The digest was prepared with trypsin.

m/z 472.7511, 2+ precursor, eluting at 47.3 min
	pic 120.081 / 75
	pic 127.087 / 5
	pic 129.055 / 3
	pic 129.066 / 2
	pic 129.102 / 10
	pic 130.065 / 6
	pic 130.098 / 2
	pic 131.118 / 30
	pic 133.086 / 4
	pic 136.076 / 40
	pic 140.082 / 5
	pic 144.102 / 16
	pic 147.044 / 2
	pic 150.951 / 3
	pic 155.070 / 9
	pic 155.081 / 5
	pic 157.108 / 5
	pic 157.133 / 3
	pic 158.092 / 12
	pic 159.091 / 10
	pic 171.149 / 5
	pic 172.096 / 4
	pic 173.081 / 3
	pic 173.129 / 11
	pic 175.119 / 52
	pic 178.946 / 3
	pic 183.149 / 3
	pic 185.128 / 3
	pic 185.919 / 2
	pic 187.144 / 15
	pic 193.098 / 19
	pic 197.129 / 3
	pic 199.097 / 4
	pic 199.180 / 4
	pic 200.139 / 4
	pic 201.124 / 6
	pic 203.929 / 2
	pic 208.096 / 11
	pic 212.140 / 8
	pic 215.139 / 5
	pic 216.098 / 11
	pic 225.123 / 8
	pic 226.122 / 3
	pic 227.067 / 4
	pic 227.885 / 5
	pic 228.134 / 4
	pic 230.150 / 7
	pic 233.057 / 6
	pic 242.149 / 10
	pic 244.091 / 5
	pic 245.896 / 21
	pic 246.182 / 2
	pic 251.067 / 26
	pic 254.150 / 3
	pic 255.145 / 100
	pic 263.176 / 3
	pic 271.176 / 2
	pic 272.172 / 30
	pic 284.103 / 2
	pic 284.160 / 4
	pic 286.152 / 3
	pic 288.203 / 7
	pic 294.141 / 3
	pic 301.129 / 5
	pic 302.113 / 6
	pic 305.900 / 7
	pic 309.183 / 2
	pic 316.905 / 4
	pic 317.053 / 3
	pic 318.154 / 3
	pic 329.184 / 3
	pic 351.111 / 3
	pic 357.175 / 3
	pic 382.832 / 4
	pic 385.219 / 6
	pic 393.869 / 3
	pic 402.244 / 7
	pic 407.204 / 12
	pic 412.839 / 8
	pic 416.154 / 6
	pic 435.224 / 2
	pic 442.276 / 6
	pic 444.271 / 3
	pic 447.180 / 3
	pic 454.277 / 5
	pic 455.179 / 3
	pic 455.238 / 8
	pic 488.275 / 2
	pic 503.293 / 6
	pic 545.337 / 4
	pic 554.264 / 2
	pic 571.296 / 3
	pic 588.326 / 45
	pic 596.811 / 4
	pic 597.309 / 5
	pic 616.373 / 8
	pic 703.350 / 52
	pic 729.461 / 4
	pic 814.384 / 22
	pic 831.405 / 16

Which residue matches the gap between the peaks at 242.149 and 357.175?
The match is aspartate (D): gap 115.026, residue mass 115.027.

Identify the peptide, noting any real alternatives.
LQDWNIR - very high

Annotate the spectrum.
157.108 (y1-18), 158.092 (y1-17), 159.091 (imm W), 175.119 (y1), 225.123 (b2-17), 242.149 (b2), 271.176 (y2-17), 286.152 (y4-17^2+), 288.203 (y2), 329.184 (a3), 357.175 (b3), 385.219 (y3-17), 402.244 (y3), 407.204 (y6-18^2+), 416.154 (int DWN), 571.296 (y4-17), 588.326 (y4), 703.350 (y5), 814.384 (y6-17), 831.405 (y6)

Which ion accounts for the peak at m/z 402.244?
The peak at m/z 402.244 is y3: the last 3 residues (NIR), charge 1+.

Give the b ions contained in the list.
b2 and b3.

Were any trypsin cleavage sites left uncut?
No missed cleavages.

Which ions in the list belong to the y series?
y1, y2, y3, y4, y5 and y6.